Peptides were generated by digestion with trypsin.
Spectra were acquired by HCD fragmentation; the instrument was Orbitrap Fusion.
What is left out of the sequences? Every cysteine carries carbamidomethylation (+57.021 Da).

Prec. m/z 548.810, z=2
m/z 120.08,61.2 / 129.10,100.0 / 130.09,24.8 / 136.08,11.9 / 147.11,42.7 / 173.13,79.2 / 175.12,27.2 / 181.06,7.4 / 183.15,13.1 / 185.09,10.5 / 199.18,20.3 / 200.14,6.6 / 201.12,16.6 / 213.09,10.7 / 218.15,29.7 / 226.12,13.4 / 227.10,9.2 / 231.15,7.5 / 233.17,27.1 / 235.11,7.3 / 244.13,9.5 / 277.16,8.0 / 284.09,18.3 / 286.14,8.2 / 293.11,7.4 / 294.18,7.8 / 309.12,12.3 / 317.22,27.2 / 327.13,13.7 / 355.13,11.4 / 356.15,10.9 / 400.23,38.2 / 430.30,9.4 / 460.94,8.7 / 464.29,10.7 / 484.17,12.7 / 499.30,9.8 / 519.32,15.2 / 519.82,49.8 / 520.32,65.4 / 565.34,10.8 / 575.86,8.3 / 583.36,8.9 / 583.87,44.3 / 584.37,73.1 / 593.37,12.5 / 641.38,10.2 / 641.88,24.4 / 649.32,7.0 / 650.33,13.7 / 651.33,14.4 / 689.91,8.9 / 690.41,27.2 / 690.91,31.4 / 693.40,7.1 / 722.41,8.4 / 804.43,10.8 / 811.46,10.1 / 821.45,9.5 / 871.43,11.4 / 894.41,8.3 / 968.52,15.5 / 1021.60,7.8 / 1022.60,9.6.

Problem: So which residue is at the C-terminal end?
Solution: That is lysine (K).

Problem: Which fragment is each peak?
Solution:
F immonium	120.08
y1-H2O	129.10
y1-NH3	130.09
y1	147.11
y3	317.22
y4	464.29
y5	565.34
y6	693.40
y7-NH3	804.43
y7	821.45
y8	968.52

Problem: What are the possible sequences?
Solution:
1. KFQQTFGLK, 0.99

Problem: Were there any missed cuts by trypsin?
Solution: Count: 1. Location: after K1.

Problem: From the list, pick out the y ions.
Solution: y1, y3, y4, y5, y6, y7 and y8.